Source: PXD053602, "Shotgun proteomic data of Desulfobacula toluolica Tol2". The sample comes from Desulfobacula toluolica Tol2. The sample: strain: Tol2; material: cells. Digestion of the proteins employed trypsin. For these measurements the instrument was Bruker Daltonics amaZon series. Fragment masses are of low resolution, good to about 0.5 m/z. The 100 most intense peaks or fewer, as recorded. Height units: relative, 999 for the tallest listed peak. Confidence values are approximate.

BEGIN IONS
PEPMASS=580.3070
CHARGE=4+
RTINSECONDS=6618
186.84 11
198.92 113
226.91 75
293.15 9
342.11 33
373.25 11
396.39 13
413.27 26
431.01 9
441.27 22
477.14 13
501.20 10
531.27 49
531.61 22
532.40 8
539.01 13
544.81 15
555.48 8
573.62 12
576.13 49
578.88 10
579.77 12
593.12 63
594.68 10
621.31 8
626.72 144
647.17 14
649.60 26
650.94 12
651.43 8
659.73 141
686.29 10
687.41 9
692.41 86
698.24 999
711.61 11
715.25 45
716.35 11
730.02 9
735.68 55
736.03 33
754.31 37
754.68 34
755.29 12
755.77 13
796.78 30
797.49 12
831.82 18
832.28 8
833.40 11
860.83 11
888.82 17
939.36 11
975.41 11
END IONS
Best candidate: LLDVTNAYGAIVHGHGDPDVVR, probability 99%
Calculated monoisotopic mass: 2317.1815 Da | Error: +7.5 ppm | Share of listed intensity explained: 75% | Backbone bonds with an ion: 6 of 21 | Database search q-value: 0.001 | Source protein: Pat: predicted phenylalanine aminotransferase (pat, K0NGE6) | Organism: Desulfobacula toluolica | Residues the ladder does not order: N6-A7, Y8-R22
Assignments: 796.78 is y15²⁺, 531.27 is y15³⁺, 593.12 is y17³⁺, 626.72 is y18³⁺, 659.73 is y19³⁺, 698.24 is y20³⁺, 735.68 is y21³⁺, 226.91 is b2, 342.11 is b3, 441.27 is b4, 198.92 is a2, 413.27 is a4, 692.41 is y20-NH3³⁺ or y20-H2O³⁺